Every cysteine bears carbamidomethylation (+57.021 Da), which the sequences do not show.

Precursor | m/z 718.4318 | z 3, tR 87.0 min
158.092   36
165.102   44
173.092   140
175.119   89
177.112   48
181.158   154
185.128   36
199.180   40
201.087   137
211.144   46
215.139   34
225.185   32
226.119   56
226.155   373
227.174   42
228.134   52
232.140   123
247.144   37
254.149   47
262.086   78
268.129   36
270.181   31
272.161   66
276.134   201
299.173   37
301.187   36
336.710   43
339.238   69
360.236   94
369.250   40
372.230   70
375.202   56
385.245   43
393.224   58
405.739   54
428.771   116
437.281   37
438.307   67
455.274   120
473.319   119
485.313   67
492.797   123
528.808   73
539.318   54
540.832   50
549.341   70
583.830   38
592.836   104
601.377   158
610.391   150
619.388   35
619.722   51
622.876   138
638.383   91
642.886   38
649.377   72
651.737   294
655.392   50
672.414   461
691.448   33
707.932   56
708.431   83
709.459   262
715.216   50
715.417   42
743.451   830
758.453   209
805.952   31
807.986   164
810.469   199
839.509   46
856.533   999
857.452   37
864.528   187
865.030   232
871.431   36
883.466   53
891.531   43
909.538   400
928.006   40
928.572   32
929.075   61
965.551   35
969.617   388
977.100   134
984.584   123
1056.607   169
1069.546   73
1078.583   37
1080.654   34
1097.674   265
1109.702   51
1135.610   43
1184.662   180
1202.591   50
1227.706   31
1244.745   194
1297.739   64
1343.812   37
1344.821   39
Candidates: {"AEPKLVTAVFQILAAQLKGR": "confident, 99%"}
Mods: none
Bond coverage: 18 of 19
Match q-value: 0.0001
Residues the ladder does not order: A1-E2
Peak annotations:
- 158.092: y1-NH3
- 173.092: a2
- 175.119: y1
- 185.128: int LA
- 199.180: int IL-CO
- 201.087: b2
- 226.155: int PK
- 227.174: int IL
- 232.140: y2
- 247.144: int VF
- 254.149: int VTA-H2O
- 272.161: int VTA
- 276.134: int FQ
- 336.710: y6^2
- 339.238: int PKL
- 360.236: y3
- 369.250: int ILAA
- 372.230: y7^2
- 375.202: int VFQ
- 385.245: int LVTA
- 405.739: b8^2
- 428.771: y8^2
- 438.307: int PKLV
- 455.274: b9^2
- 473.319: y4
- 485.313: y9^2
- 528.808: b10^2
- 539.318: b5
- 540.832: y10-NH3^2
- 549.341: y10^2
- 583.830: b11-H2O^2
- 592.836: b11^2
- 601.377: y5
- 610.391: a6
- 619.388: y17^3
- 619.722: y17^3+i
- 622.876: y11^2
- 638.383: b6
- 649.377: b12^2
- 651.737: y18^3
- 655.392: y6-NH3
- 672.414: y6
- 707.932: y13^2
- 708.431: y13^2+i
- 743.451: y7
- 758.453: y14^2
- 807.986: y15^2
- 810.469: b8
- 839.509: y8-NH3
- 856.533: y8
- 864.528: y16^2
- 865.030: y16^2+i
- 891.531: b9-H2O
- 909.538: b9
- 928.572: y17^2
- 929.075: y17^2+i
- 969.617: y9
- 977.100: y18^2
- 1056.607: b10
- 1080.654: y10-NH3
- 1097.674: y10
- 1184.662: b11
- 1244.745: y11
- 1297.739: b12
- 1343.812: y12
- 1344.821: y12+i

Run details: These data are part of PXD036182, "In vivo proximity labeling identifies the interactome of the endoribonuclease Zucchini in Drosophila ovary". Material from Drosophila melanogaster was analysed. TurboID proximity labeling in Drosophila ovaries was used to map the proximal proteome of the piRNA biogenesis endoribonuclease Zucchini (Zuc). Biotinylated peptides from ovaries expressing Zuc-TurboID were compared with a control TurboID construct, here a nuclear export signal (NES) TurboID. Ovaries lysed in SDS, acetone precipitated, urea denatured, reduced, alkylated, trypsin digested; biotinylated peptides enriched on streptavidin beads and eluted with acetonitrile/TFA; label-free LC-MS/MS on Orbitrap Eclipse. Recorded for this sample: material: ovary; genotype: transgenic Zucchini-TurboID; treatment: bait: Zucchini-TurboID; extract: streptavidin-enriched biotinylated peptides. The peptides come from proteins digested with trypsin. Instrument: Orbitrap Eclipse, HCD.